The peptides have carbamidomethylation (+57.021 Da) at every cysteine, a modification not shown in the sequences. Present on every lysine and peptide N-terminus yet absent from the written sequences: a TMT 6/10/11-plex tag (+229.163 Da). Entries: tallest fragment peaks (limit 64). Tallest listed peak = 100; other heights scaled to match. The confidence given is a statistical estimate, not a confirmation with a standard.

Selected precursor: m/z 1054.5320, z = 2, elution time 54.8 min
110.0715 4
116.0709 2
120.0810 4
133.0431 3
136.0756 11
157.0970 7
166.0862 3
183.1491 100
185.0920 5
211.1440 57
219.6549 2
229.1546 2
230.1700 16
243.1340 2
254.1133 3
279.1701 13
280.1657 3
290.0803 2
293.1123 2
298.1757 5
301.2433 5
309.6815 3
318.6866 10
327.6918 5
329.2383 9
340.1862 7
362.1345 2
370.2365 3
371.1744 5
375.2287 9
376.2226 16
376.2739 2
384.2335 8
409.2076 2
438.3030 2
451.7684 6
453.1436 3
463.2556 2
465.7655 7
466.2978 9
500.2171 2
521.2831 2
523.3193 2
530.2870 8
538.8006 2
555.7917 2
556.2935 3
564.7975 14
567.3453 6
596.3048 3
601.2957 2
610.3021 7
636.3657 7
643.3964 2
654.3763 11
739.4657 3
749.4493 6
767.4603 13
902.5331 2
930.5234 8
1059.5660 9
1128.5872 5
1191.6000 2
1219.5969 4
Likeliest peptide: VHTSLYECPIESSPLF
Confidence: 0.99
Competing matches: none
Modified residues: only the fixed ones
Chemical formula: C93[13C]4H147N20[15N]O29S
Calculated mass: 2107.0499 Da
Precursor error: -0.2 ppm
Cleavages seen: 12 of 15
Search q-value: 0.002
Labelled peaks: 166.09 = y1 | 279.17 = y2 | 376.22 = y3 | 463.26 = y4 | 329.24 = b1 | 466.30 = b2 | 567.35 = b3 | 654.38 = b4 | 767.46 = b5 | 930.52 = b6 | 1059.57 = b7 | 1219.60 = b8 | 610.30 = b8(2+) | 636.37 = b4-18 | 749.45 = b5-18 | 601.30 = b8-18(2+) | 301.24 = a1 | 438.30 = a2 | 739.47 = a5 | 902.53 = a6 | 1191.60 = a8 | 280.17 = int. SPL-18 | 298.18 = int. SPL | 340.19 = int. PIE | 371.17 = int. CPI | 453.14 = int. YEC | 500.22 = int. ECPI | 110.07 = Imm-H | 120.08 = Imm-F | 133.04 = Imm-C(cam) | 136.08 = Imm-Y | 230.17 = tag ion

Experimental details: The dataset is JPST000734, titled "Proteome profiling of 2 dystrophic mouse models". The sample under study is from Mus musculus. Enzyme: trypsin. The fragmentation method was HCD, and the measurements were made on Q Exactive.